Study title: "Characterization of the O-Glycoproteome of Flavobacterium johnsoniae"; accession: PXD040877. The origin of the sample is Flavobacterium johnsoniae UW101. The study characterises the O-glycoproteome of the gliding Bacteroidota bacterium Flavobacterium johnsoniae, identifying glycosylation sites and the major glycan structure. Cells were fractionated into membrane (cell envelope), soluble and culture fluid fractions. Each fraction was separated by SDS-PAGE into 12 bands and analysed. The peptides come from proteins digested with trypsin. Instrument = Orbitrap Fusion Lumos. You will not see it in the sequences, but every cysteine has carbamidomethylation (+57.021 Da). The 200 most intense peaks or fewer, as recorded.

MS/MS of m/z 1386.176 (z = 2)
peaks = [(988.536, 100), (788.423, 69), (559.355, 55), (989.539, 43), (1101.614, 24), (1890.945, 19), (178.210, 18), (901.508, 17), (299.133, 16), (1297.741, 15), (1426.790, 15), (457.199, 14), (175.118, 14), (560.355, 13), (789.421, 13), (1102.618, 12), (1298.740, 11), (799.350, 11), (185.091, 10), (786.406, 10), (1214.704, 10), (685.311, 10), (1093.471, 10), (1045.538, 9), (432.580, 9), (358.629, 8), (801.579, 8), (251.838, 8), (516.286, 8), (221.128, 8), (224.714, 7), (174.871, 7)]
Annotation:
175.118	y(1) +R
559.355	y(5)
788.423	y(8) +GGD
901.508	y(9) +I
988.536	y(10) +S
1101.614	y(11) +I
1214.704	y(12) +L
1297.741	y(13)-64
1426.790	y(14)-64
221.128	a(2)
185.091	int PS
299.133	int PSN
457.199	int PSNSA
560.355	y(5) isotope
789.421	y(8) isotope
989.539	y(10) isotope
1102.618	y(11) isotope
1298.740	y(13)-64 isotope
ID: TFPSNSALDNSFEM[Oxidation]LISIGGDGTILR (0.90)
Modifications: oxidation on M14; Monoisotopic mass: 2770.3484 Da; Bonds covered: 7 of 25; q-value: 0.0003; From protein: NAD kinase (nadK, A5FJ93); Position in protein: 54-79; Species: Flavobacterium johnsoniae